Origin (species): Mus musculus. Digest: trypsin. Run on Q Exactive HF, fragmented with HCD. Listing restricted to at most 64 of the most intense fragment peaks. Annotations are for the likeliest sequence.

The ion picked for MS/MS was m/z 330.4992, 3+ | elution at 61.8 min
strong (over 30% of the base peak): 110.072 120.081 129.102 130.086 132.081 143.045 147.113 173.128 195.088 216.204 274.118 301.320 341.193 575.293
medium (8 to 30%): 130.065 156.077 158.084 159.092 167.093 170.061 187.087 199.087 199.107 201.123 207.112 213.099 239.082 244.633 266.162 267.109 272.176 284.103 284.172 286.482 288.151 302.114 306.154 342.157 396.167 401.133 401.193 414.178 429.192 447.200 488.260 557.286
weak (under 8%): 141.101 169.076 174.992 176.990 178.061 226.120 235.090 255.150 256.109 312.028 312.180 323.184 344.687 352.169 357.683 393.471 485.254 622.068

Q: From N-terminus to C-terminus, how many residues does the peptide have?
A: 8 residues.

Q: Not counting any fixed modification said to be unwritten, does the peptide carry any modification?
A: The answer is no.

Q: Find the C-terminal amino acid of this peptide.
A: Lysine, symbol K.

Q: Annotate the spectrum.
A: 110.072 is immonium H, 120.081 is immonium F, 129.102 is y(1)-H2O, 130.086 is y(1)-NH3, 147.113 is y(1), 159.092 is immonium W, 167.093 is GH-CO internal, 173.128 is IS-CO internal, 195.088 is GH internal, 201.123 is IS internal, 244.633 is y(4)++, 266.162 is y(2)-H2O, 274.118 is a(2), 284.103 is b(2)-H2O, 284.172 is y(2), 288.151 is y(5)++, 302.114 is b(2), 323.184 is y(3)-H2O, 341.193 is y(3), 342.157 is FGH internal, 488.260 is y(4), 557.286 is y(5)-H2O, 575.293 is y(5)

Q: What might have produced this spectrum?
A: {"DWISFGHK": "near certain"}

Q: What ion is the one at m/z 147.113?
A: m/z 147.113 is due to y(1), that is, the last residue (K), charge 1+.